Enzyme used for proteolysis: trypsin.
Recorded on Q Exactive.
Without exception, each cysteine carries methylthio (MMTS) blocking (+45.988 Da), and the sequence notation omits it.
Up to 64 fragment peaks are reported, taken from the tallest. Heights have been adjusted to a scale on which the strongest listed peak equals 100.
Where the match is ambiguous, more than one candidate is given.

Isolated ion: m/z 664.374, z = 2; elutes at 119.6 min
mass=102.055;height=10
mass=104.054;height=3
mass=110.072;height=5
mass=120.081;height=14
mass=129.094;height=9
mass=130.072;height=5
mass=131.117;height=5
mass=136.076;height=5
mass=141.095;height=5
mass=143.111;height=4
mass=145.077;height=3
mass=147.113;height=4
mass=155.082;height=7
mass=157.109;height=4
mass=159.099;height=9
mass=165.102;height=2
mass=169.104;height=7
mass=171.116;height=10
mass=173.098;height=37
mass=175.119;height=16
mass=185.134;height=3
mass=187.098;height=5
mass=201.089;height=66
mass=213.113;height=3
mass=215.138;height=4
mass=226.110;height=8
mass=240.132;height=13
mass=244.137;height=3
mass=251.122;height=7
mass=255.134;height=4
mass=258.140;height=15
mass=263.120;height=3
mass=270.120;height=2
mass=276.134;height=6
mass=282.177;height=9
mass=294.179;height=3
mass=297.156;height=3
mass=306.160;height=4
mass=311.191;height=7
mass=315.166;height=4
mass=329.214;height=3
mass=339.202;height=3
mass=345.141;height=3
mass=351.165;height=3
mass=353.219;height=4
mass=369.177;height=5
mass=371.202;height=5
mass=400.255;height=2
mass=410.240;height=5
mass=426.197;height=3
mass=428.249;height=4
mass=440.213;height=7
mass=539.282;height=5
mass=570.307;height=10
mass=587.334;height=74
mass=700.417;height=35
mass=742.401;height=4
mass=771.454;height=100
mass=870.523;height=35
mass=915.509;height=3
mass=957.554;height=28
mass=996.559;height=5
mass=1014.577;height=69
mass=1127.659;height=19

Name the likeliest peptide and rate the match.
AELGSVALPAIMR
ID confidence: 99%

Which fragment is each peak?
175.12 is y1 | 306.16 is y2 | 587.33 is y5 | 700.42 is y6 | 771.45 is y7 | 870.52 is y8 | 957.55 is y9 | 1014.58 is y10 | 1127.66 is y11 | 201.09 is b2 | 157.11 is y1-18 | 570.31 is y5-17 | 996.56 is y10-18 | 440.21 is b5-18 | 539.28 is b6-18 | 315.17 is internal-GSVA | 353.22 is internal-ALPA | 102.06 is E immonium | 104.05 is M immonium

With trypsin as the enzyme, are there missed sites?
Zero.

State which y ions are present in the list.
y1, y2, y5, y6, y7, y8, y9, y10 and y11.

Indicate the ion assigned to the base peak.
m/z 771.454, ion y7, the last 7 residues (ALPAIMR), charge 1+.

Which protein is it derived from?
Talin-1 (TLN1, P54939), residues 442 to 454.